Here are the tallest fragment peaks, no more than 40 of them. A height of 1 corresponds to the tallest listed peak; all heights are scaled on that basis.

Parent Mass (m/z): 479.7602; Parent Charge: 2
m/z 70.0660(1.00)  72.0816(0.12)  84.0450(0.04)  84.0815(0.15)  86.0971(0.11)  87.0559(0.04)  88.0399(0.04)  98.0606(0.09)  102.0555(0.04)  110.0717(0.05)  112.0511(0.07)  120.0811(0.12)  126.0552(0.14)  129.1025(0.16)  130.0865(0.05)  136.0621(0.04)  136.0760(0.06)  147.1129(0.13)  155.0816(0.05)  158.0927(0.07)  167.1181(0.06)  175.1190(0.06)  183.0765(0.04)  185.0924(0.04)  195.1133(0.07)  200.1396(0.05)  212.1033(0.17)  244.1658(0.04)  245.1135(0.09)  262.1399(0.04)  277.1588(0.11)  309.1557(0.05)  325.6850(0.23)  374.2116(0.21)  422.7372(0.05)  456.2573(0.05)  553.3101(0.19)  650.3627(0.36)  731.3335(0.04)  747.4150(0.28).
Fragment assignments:
ion	m/z
P immonium	70.0660
a(2)	87.0559
int GP	155.0816
y(1)-NH3	158.0927
int PP-CO	167.1181
y(1)	175.1190
int PS	185.0924
int PP	195.1133
b(3)	212.1033
y(5)²⁺	277.1588
b(4)	309.1557
y(6)²⁺	325.6850
y(7)²⁺	374.2116
y(8)²⁺	422.7372
y(4)	456.2573
y(5)	553.3101
y(6)	650.3627
y(7)	747.4150
Assignment: GGPPPPPPSR (confidence 0.99)
Formula: C43H67N13O12 | Precursor mass error: +2.7 ppm | Explained intensity: 64% | Bonds covered: 6 of 9 | Neutral mass: 957.506 Da | Stretches of unproven order: P7-S9

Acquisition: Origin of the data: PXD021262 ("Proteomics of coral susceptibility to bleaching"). Sample details: organism: Montipora capitata; material: coral tissue and skeletal matrix. Protein cleavage by trypsin. Instrument used: Q Exactive. Fragmentation used: HCD.